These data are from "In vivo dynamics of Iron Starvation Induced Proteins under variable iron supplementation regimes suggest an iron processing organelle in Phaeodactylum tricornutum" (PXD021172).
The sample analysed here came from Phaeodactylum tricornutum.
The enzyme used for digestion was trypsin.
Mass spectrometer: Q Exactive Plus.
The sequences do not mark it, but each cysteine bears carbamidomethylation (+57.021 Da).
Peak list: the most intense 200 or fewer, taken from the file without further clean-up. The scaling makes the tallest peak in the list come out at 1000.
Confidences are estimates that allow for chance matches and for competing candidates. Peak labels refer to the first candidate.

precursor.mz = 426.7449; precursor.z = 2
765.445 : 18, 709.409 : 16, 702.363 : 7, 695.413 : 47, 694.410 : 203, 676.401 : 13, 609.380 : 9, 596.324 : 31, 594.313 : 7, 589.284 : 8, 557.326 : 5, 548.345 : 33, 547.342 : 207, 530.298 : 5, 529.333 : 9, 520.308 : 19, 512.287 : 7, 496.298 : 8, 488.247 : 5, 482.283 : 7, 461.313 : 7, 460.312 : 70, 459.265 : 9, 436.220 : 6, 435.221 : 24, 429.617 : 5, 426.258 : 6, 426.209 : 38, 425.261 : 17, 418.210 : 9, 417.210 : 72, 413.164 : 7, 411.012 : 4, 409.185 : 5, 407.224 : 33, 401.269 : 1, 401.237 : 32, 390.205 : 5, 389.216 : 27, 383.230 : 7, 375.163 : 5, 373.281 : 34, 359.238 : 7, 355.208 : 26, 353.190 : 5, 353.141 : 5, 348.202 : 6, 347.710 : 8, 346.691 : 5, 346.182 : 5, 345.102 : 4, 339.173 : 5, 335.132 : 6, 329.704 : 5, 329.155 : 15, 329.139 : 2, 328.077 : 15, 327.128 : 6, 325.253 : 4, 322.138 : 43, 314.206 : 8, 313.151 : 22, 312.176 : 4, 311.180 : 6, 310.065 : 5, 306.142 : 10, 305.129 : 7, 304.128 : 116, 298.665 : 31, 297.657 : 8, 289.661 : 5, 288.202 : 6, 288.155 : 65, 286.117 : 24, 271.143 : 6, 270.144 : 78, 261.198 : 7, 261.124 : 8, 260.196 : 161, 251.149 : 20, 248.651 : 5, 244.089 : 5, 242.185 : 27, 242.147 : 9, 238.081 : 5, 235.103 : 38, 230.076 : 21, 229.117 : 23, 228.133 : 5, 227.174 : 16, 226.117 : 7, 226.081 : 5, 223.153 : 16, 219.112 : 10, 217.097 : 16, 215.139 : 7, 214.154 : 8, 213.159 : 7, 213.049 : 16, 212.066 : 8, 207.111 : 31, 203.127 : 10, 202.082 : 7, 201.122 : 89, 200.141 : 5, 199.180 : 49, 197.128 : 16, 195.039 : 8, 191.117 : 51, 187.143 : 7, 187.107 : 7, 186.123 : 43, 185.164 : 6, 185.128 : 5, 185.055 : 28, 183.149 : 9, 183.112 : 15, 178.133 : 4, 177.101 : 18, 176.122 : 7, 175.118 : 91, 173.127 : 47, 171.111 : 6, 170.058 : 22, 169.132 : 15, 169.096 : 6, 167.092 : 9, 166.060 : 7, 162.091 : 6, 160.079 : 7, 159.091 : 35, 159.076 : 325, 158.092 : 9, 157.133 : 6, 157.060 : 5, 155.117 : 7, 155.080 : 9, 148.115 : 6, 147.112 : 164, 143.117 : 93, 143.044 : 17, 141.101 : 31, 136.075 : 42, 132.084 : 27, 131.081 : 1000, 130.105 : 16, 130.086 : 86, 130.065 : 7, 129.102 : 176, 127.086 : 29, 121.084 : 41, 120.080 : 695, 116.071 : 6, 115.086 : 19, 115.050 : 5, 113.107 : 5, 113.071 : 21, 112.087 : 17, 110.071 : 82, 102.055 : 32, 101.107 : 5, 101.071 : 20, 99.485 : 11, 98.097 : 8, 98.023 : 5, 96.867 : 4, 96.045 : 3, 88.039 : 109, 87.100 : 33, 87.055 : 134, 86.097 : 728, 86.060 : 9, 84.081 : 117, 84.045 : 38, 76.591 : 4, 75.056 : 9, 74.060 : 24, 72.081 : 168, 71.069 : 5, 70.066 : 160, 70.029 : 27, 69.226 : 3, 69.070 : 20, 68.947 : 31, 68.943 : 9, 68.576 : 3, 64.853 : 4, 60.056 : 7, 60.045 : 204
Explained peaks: y1 +K = 147.11; y2 +L = 260.20; y3 +L = 373.28; y4 +S = 460.31; y5 +S = 547.34; y6 +F = 694.41; y6++ = 347.71; y7 +A = 765.45; y7++ = 383.23; b2 +SA = 159.08; b3 +F = 306.14; y1-H2O = 129.10; y1-NH3 = 130.09; y2-H2O = 242.19; y5-H2O = 529.33; y6-H2O = 676.40; b4-H2O = 375.16; a1 = 60.05; a2 = 131.08; SL-CO internal = 173.13; SL-H2O internal = 183.11; AF-CO internal = 191.12; LL-CO internal = 199.18; SL internal = 201.12; AF internal = 219.11; LL internal = 227.17; SSL-H2O internal = 270.14; SSL internal = 288.16; FSS-H2O internal = 304.13; SLL internal = 314.21; FSS internal = 322.14; SSLL internal = 401.24; FSSL internal = 435.22; immonium K-NH3 = 84.08; immonium L/I = 86.10; immonium K = 101.11; immonium F = 120.08; immonium L/I M+1 = 87.10; immonium F M+1 = 121.08; y1-H2O M+1 = 130.11; a2 M+1 = 132.08; y1 M+1 = 148.12; b2 M+1 = 160.08; y2 M+1 = 261.20; FSS-H2O internal M+1 = 305.13; y4 M+1 = 461.31; y5 M+1 = 548.35; y6 M+1 = 695.41
Proposed peptide: SAFSSLLK, high, 99%
Mods: none
Molecular formula: C39H65N9O12
Calculated mass: 851.4753 Da
Share of listed intensity explained: 67%
Bonds covered: 7 of 7
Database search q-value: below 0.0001
Source protein: Uncharacterized protein (PHATRDRAFT_34096, B7FUQ4)
Precursor neutral mass: 851.475 Da
Order taken from the database: none